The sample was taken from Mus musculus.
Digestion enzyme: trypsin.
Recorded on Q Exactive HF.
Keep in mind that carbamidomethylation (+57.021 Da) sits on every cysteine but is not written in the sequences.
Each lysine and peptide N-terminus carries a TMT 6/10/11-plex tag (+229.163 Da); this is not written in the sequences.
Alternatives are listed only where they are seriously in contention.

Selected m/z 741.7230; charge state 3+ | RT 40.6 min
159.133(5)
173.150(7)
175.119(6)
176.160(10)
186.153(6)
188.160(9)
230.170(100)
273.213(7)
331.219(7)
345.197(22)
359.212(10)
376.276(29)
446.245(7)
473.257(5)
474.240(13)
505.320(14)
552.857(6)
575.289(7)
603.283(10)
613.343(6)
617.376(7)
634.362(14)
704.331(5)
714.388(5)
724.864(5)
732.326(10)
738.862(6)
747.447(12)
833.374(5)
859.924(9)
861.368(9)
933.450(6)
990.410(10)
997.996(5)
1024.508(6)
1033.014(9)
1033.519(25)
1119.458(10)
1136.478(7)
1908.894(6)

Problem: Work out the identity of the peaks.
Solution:
* 230.170 = whole tag
* 376.276 = y1
* 345.197 = b1
* 634.362 = y3
* 505.320 = y2
* 474.240 = b2
* 747.447 = y4
* 1119.458 = b7
* 603.283 = b3
* 990.410 = b6
* 732.326 = b4
* 861.368 = b5
* 859.924 = b10++
* 617.376 = y6++
* 575.289 = a3
* 446.245 = a2
* 738.862 = b8++
* 552.857 = y5++
* 833.374 = a5
* 704.331 = a4

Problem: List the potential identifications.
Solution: DEEEEEEKLEEK
Certainty: very strong

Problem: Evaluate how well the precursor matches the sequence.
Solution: The mass error is +2.8 ppm, as the calculated m/z is 741.7210.